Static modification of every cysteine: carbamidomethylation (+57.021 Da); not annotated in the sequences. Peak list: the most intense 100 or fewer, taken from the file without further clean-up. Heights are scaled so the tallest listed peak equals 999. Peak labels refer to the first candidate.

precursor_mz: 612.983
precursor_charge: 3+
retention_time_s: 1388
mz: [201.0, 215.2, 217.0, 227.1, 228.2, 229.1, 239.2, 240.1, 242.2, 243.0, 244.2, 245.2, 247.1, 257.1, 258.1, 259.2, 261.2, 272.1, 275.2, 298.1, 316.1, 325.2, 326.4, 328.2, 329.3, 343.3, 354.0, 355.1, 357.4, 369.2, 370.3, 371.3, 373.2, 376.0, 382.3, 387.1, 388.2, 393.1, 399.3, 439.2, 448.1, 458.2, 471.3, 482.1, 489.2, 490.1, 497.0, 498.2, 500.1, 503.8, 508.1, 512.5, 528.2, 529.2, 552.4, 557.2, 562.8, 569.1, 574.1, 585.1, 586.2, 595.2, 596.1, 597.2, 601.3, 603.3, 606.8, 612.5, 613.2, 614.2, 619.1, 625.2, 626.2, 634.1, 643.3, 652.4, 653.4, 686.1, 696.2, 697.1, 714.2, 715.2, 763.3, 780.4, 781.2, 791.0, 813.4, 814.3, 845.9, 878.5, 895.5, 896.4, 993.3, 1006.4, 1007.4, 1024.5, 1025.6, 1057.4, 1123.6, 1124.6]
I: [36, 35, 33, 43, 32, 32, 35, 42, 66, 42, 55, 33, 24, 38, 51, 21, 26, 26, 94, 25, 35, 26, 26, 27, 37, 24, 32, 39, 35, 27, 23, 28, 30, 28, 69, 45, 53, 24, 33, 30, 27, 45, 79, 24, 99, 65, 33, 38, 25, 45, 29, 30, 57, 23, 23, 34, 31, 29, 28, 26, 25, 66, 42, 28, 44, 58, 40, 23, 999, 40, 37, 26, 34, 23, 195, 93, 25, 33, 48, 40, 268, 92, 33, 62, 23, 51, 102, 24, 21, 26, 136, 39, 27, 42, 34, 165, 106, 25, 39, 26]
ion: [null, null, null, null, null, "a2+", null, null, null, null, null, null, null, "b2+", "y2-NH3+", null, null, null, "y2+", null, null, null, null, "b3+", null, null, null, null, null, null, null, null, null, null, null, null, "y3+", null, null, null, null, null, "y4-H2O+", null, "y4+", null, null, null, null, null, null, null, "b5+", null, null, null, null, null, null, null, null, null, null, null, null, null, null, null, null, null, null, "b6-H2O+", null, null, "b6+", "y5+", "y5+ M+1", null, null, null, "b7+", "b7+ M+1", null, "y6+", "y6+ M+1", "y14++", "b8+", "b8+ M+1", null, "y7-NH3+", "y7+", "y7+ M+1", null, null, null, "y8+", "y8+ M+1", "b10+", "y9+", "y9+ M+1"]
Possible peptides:
  KQAAEDAVEDQYTLKK | 99%
Mods: none | Chemical formula: C79H129N21O29 | Cleavages seen: 12 of 15 | Species: Bacillus subtilis

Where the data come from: Organism of origin: Bacillus subtilis subsp. subtilis NCIB 3610 = ATCC 6051 = DSM 10. The sample: strain: NCIB 3610; material: pellicle biofilm cells; time: 32 h. Proteins were digested with trypsin. How were the ions fragmented? By HCD. Fragment masses are of low resolution, good to about 0.5 m/z.